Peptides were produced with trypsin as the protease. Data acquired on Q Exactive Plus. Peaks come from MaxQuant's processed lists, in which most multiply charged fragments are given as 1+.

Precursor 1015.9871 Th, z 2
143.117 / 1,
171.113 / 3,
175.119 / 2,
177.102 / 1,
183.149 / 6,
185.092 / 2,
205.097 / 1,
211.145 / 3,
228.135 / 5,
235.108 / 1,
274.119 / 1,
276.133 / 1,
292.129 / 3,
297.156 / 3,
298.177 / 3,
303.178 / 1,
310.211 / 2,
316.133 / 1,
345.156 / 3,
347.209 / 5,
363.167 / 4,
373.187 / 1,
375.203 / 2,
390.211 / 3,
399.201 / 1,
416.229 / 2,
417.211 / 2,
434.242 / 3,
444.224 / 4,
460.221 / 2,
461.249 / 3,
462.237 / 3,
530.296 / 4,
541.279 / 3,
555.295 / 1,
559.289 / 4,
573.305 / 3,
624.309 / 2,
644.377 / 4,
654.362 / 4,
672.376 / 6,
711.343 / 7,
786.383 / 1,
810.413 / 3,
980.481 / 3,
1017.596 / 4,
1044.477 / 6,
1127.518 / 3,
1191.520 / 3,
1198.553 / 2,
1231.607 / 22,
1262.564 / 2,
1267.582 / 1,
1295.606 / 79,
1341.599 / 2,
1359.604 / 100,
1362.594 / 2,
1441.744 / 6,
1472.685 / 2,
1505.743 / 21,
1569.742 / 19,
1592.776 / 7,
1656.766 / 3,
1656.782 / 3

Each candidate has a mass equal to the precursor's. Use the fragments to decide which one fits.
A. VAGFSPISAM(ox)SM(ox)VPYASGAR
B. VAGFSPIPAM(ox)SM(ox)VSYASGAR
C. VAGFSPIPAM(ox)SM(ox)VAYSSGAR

B, which is VAGFSPIPAM(ox)SM(ox)VSYASGAR.

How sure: firm
Assigned peaks: 143.12 a2 | 171.11 b2 | 175.12 y1 | 177.10 GF-CO internal | 183.15 PI-CO internal | 185.09 SP internal | 205.10 GF internal | 211.15 PI internal | 228.14 b3 | 235.11 FS internal | 274.12 GFS-H2O internal | 276.13 AGF internal | 292.13 GFS internal | 298.18 SPI internal | 303.18 y3 | 316.13 PAM(ox) internal | 347.21 a4 | 363.17 AGFS internal | 373.19 y4-NH3 | 375.20 b4 | 390.21 y4 | 434.24 a5 | 444.22 b5-H2O | 461.25 y5 | 462.24 b5 | 541.28 b6-H2O | 559.29 b6 | 624.31 y6 | 644.38 a7 | 654.36 b7-H2O | 672.38 b7 | 711.34 y7 | 810.41 y8 | 980.48 y10-CH4SO | 1044.48 y10 | 1127.52 y11-CH4SO | 1191.52 y11 | 1198.55 y12-CH4SO | 1262.56 y12 | 1295.61 y13-CH4SO | 1341.60 y13-H2O | 1359.60 y13 | 1472.69 y14 | 1505.74 y15-CH4SO | 1569.74 y15 | 1592.78 y16-CH4SO | 1656.77 y16